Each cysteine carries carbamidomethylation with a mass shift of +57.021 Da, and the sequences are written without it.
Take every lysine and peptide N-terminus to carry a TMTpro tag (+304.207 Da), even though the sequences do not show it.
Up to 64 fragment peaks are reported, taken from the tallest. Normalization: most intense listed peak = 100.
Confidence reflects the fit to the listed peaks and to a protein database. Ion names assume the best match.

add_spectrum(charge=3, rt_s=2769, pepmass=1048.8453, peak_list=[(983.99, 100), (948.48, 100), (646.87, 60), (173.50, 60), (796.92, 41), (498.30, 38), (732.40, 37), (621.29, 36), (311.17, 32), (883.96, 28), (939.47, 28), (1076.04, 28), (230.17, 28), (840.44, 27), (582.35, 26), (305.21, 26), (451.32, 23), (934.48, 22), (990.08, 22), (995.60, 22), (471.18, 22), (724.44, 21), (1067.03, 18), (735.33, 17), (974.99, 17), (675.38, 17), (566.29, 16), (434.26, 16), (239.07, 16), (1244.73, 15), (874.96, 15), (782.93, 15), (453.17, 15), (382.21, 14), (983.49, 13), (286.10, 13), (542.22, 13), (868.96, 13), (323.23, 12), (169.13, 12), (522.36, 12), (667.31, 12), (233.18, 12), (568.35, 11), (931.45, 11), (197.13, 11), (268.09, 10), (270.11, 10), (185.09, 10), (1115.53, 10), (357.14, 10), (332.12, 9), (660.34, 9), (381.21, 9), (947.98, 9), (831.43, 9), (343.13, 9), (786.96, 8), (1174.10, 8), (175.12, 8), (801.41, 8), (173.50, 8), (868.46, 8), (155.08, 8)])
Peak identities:
b1 434.26
b3 995.60
b3²⁺ 498.30
b5²⁺ 582.35
b6²⁺ 646.87
b7²⁺ 675.38
b8²⁺ 732.40
b9²⁺ 796.92
b10²⁺ 840.44
b11²⁺ 883.96
b12²⁺ 948.48
b13²⁺ 983.99
b15²⁺ 1076.04
b17²⁺ 1174.10
b10-H2O²⁺ 831.43
b11-H2O²⁺ 874.96
b12-H2O²⁺ 939.47
b13-H2O²⁺ 974.99
b15-H2O²⁺ 1067.03
int PV-CO 169.13
int PS 185.09
int PV 197.13
int PVN 311.17
int PSPV 381.21
int PVNA 382.21
int PSPVNA 566.29
whole tag 305.21
Proposed sequence: EKEPAEGNESSEAPSPVNAM(+15.99)NSFV
Chance of being right: 99%
PTMs: oxidation on M20 | Formula: C121[13C]14H212N30[15N]4O49S | Precursor error: -2.3 ppm | Bonds covered: 13 of 23 | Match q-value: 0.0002 | Precursor neutral mass: 3143.514 Da

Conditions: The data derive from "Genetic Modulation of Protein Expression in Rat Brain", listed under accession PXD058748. Sample source (organism): Rattus norvegicus. Sample conditions: material: whole brain. The peptides come from proteins digested with trypsin. MS instrument: Orbitrap Fusion | fragmentation: HCD.